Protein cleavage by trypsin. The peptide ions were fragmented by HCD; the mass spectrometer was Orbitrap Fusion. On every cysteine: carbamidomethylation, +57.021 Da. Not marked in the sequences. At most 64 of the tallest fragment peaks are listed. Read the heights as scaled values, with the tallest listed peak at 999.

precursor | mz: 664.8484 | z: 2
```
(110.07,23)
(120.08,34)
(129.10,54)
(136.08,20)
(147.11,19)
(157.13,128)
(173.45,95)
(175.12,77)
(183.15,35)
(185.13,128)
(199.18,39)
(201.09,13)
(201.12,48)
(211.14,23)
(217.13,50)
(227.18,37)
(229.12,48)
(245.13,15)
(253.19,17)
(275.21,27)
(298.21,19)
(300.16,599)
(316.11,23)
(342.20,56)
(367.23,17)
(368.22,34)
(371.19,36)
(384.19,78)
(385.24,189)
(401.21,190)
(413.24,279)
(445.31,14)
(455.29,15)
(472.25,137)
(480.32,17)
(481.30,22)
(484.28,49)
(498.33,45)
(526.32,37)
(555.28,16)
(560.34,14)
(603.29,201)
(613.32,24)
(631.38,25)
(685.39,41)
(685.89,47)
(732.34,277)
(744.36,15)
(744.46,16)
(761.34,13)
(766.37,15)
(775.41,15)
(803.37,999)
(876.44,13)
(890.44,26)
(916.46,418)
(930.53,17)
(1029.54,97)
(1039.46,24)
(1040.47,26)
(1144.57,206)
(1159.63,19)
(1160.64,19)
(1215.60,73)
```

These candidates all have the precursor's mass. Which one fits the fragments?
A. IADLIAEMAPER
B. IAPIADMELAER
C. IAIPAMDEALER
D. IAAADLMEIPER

Result: A, IADLIAEMAPER. Matched b and y ions: 14 for A, 4 for B, 5 for C and 5 for D.

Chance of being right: 0.99
Peaks accounted for: 157.13 is a2, 175.12 is y1, 185.13 is b2, 199.18 is internal-LI-CO, 201.09 is internal-AE, 201.12 is internal-DL-CO, 227.18 is internal-LI, 229.12 is internal-DL, 298.21 is internal-LIA, 300.16 is b3, 342.20 is internal-DLI, 384.19 is y3-NH3, 385.24 is a4, 401.21 is y3, 413.24 is b4, 472.25 is y4, 498.33 is a5, 526.32 is b5, 603.29 is y5, 732.34 is y6, 803.37 is y7, 916.46 is y8, 1029.54 is y9, 1144.57 is y10, 1215.60 is y11